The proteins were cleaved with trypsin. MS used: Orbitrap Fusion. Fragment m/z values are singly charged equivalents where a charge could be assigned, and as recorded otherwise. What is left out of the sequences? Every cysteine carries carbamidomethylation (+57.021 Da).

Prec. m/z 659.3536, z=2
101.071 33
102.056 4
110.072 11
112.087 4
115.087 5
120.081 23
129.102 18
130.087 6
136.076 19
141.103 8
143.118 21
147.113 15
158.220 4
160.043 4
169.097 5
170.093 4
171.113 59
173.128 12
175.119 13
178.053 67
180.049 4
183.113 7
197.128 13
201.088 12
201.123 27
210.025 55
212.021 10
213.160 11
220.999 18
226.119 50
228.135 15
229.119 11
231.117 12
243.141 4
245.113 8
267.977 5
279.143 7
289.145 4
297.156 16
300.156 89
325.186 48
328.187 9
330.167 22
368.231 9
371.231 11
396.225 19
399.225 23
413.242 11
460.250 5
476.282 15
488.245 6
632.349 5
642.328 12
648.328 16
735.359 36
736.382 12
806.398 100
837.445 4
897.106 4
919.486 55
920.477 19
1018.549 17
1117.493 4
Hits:
1) VAEVIASGDLTSR - 99%
PTMs: none | Elemental formula: C55H96N16O21 | Theoretical neutral mass: 1316.6936 Da | Matched intensity: 42% | Bonds covered: 8 of 12 | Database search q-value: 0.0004 | Observed mass: 1316.693 Da
Fragment matches:
y1 +R	175.119
y4 +LTS	476.282
y6 +GD	648.328
y7 +S	735.359
y8 +A	806.398
y9 +I	919.486
y9++	460.250
y10 +V	1018.549
b2 +VA	171.113
b3 +E	300.156
b4 +V	399.225
a2	143.118
a4	371.231
DLT internal	330.167
AEVI internal	413.242
imm E	102.056
imm R-NH3	112.087